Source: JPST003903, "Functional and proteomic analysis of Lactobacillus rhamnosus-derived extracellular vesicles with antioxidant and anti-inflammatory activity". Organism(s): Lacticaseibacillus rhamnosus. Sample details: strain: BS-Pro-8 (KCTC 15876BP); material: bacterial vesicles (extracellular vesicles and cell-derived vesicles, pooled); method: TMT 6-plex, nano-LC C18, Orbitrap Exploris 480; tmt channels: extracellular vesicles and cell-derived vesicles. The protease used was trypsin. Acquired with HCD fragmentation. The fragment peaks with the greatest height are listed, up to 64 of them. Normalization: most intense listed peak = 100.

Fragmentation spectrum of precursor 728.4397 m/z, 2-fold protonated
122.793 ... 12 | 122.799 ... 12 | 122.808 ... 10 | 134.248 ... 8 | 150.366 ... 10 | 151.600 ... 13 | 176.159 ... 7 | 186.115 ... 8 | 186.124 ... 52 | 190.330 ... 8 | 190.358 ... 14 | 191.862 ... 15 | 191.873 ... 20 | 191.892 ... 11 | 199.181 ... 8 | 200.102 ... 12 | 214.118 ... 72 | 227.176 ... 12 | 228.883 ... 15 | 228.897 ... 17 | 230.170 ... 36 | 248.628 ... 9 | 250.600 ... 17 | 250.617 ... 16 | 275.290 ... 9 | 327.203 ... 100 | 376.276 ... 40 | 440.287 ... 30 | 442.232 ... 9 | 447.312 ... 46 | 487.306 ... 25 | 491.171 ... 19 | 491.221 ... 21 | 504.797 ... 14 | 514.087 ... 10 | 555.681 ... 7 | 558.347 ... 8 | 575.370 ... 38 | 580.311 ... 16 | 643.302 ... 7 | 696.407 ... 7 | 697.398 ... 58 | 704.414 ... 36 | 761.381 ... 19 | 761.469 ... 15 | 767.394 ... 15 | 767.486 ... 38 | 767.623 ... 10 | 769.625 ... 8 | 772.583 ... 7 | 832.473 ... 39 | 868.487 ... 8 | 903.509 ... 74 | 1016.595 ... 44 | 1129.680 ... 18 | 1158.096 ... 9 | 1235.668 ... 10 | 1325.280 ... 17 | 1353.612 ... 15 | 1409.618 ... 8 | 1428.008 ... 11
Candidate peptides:
- NVLLLAQEQAK[+229.1629] (confident, 99%)
Formula: C62[13C]4H115N16[15N]O19
Calculated mass: 1454.8660 Da
Precursor error: -0.8 ppm
Observed mass: 1454.865 Da
Order taken from the database: N1-V2
Peak annotations: 376.276: y1, 447.312: y2, 575.370: y3, 704.414: y4, 832.473: y5, 903.509: y6, 1016.595: y7, 1129.680: y8, 214.118: b2, 327.203: b3, 440.287: b4, 558.347: y3-NH3, 186.124: a2, 199.181: int LL-CO, 200.102: int AQ, 227.176: int LL, 442.232: int LAQE, 230.170: cleaved tag